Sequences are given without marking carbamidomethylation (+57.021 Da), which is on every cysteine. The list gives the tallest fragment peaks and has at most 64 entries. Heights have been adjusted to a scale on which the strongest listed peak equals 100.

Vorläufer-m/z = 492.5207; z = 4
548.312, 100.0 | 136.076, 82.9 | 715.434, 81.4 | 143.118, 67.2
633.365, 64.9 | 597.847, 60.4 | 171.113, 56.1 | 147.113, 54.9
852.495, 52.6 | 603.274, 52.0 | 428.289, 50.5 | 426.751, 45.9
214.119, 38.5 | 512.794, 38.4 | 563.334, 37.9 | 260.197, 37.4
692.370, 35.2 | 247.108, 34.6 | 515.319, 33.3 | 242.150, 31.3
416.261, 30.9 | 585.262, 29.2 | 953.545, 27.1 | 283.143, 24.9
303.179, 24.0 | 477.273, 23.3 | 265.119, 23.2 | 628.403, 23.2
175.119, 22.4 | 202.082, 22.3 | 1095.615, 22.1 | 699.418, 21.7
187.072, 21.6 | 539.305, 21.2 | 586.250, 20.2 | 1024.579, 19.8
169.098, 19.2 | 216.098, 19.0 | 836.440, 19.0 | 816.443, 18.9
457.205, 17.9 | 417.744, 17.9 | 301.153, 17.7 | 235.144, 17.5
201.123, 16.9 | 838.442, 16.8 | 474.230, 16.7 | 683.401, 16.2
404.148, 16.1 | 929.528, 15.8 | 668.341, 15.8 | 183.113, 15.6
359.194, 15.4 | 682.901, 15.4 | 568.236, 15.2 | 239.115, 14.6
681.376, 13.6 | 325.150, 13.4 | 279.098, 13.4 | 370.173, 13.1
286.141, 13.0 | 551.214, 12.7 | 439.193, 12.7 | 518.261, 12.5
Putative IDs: {"VNSSSQVAVAATHSLSPALK": "99%"}
Modifications: none
Formula: C84H143N25O29
Monoisotopic mass: 1966.0484 Da
Intensity explained: 68%
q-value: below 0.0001
Order not fixed by the main ion series: V1-N2, S4-Q6, P17-A18
Labelled peaks:
548.312 → y11^2+
715.434 → y7
143.118 → internal-VA-CO
633.365 → y13^2+
597.847 → y12^2+
171.113 → internal-VA
147.113 → y1
852.495 → y8
603.274 → b6
428.289 → y4
426.751 → y8^2+
214.119 → b2
512.794 → y10^2+
260.197 → y2
515.319 → y5
242.150 → internal-AVA
585.262 → b6-H2O
953.545 → y9
283.143 → b3-H2O
477.273 → y9^2+
628.403 → y6
202.082 → internal-NS
1095.615 → y11
539.305 → y11-H2O^2+
586.250 → b6-NH3
1024.579 → y10
169.098 → internal-PA
216.098 → internal-SQ
457.205 → b5-H2O
417.744 → y8-H2O^2+
301.153 → b3
201.123 → internal-SL
683.401 → y14^2+ 13C
183.113 → internal-SL-H2O
682.901 → y14^2+
239.115 → internal-TH
370.173 → b4-H2O

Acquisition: The peptides come from proteins digested with trypsin. The technique used to fragment the peptides was HCD.